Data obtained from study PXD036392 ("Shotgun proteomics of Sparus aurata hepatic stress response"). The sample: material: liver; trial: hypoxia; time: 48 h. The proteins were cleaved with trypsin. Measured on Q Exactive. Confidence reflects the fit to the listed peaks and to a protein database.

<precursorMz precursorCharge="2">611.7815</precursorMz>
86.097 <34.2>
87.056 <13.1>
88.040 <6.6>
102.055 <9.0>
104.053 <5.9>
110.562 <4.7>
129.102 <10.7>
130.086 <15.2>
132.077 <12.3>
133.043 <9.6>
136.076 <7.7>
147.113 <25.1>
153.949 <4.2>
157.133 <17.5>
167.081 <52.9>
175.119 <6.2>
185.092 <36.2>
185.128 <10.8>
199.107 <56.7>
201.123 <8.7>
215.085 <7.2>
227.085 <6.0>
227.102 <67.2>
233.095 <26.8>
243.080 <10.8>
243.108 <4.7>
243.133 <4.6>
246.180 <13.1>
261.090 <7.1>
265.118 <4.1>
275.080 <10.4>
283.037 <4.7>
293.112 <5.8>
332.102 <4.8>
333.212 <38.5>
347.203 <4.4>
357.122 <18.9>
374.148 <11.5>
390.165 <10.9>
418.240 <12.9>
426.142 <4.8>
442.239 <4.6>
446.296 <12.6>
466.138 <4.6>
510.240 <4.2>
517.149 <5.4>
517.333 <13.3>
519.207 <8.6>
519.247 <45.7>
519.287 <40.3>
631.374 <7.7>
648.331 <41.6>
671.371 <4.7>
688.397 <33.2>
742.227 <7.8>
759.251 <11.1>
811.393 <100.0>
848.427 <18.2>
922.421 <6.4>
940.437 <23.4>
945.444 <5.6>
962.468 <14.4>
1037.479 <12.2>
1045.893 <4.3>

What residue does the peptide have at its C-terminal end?
Residue: lysine (K).

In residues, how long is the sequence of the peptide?
Residues: 11.

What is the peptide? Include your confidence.
1. EMNC[Carbamidomethyl]GNALSVK	almost certain, 99%

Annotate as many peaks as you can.
immonium L/I (86.097), immonium N (87.056), a1 (102.055), immonium M (104.053), y1-18 (129.102), y1-17 (130.086), immonium C(cam) (133.043), y1 (147.113), a2 (233.095), b2-18 (243.080), internal GNA (243.108), y2 (246.180), b2 (261.090), internal NC[Carbamidomethyl]G (332.102), y3 (333.212), b3-18 (357.122), y4 (446.296), b4-18 (517.149), y5 (517.333), y6 (631.374), y7-17 (671.371), y7 (688.397), b7-18 (759.251), y8 (848.427), y9-17 (945.444), y9 (962.468)

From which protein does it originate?
Soluble scavenger receptor cysteine-rich domain-containing protein SSC5D (LOC115573554, A0A671VY82), residues 273 to 283 (not unique: other genes encoding it, 2).

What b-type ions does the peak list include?
b2.

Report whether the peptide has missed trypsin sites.
No missed sites.

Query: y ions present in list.
y1, y2, y3, y4, y5, y6, y7, y8 and y9.